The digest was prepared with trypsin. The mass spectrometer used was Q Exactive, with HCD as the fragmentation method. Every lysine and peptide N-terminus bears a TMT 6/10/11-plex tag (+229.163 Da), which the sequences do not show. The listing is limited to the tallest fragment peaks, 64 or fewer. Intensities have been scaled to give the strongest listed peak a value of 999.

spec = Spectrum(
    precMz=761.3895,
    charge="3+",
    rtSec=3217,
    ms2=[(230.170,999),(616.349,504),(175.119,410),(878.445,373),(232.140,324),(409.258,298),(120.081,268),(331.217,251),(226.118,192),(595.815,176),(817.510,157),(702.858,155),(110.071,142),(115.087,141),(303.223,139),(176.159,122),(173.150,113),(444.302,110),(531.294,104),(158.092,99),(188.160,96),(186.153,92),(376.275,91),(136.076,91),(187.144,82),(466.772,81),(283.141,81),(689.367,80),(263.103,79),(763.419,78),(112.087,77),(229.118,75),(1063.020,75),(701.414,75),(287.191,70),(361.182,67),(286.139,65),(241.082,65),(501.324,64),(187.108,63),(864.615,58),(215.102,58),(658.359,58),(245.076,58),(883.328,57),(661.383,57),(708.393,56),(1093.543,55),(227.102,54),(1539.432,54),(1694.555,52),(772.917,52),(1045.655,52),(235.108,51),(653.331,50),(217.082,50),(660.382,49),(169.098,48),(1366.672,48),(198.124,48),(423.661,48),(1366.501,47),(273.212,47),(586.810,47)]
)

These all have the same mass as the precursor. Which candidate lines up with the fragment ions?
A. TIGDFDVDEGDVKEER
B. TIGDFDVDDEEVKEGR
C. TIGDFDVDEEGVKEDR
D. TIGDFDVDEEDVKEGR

TIGDFDVDEEDVKEGR, listed as D.

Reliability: very strong, 99%
Fragment ions: 112.087 imm. R-NH3 | 120.081 imm. F | 158.092 y1-NH3 | 175.119 y1 | 187.108 int. DV-CO | 215.102 int. DV | 217.082 int. DE-CO | 230.170 tag ion | 232.140 y2 | 235.108 int. DF-CO | 245.076 int. DE | 263.103 int. DF | 286.139 int. IGD | 303.223 a1 | 331.217 b1 | 361.182 y3 | 409.258 y5 2+ | 444.302 b2 | 466.772 y6 2+ | 501.324 b3 | 531.294 y7 2+ | 586.810 y8-H2O 2+ | 595.815 y8 2+ | 616.349 b4 | 653.331 y9 2+ | 701.414 y4-NH3 | 702.858 y10 2+ | 763.419 b5 | 817.510 y5 | 878.445 b6